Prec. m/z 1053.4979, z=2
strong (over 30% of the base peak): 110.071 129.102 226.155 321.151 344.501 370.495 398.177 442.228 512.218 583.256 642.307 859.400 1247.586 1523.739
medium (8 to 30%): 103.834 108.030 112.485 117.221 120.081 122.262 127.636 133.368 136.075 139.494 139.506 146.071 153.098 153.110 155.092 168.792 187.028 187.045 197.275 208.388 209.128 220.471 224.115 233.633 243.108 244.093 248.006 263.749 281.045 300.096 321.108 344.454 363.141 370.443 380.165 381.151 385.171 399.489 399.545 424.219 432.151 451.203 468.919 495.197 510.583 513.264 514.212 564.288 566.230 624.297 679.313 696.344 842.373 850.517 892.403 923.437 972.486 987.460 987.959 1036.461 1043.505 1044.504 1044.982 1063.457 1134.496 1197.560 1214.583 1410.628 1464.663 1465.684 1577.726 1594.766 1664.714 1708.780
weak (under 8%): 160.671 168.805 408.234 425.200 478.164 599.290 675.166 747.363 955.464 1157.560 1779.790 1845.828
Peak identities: 398.177 is y3 +HQN, 512.218 is y4 +N, 583.256 is y5 +A, 696.344 is y6 +I, 859.400 is y7 +Y, 972.486 is y8 +I, 1157.560 is y10 +NA, 1214.583 is y11 +G, 1464.663 is y13 +SY, 1779.790 is y16 +DAE, 226.155 is b2 +KP, 442.228 is b4 +TD, 513.264 is b5 +A, 642.307 is b6 +E, 892.403 is b8 +SY, 1063.457 is b10 +GN, 1134.496 is b11 +A, 1247.586 is b12 +I, 624.297 is b12(2+), 1523.739 is b14 +YI, 1594.766 is b15 +A, 923.437 is b17(2+) +NH, 987.460 is b18(2+) +Q, 243.108 is y2-18, 244.093 is y2-17, 380.165 is y3-18, 381.151 is y3-17, 495.197 is y4-17, 566.230 is y5-17, 679.313 is y6-17, 842.373 is y7-17, 955.464 is y8-17, 1197.560 is y11-17, 599.290 is y11-17(2+), 209.128 is b2-17, 424.219 is b4-18, 425.200 is b4-17, 1577.726 is b15-17, 1044.982 is precursor-17(2+), 385.171 is int. PTDA, 451.203 is int. ANHQ, 514.212 is int. PTDAE, 110.071 is imm H, 136.075 is imm Y, 987.959 is b18(2+) isotope
Ranked matches: {"KPTDAESYGNAIYIANHQN": "very strong, 99%"}
Theoretical neutral mass: 2104.9814 Da
Precursor mass error: -0.1 ppm
Explained intensity: 57%
Backbone bonds with an ion: 16 of 18
Source protein: 1-acyl-sn-glycerol-3-phosphate acyltransferase (plsC, P26647)
Position in protein: 57-75
Precursor neutral mass: 2104.981 Da

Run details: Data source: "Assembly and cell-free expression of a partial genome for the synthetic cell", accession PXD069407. Sample details: material: cell-free expression reaction (PURE system); time: 16 h at 37 °C; extract: tryptic digest. Proteolysis was carried out with trypsin. Acquisition instrument: Q Exactive.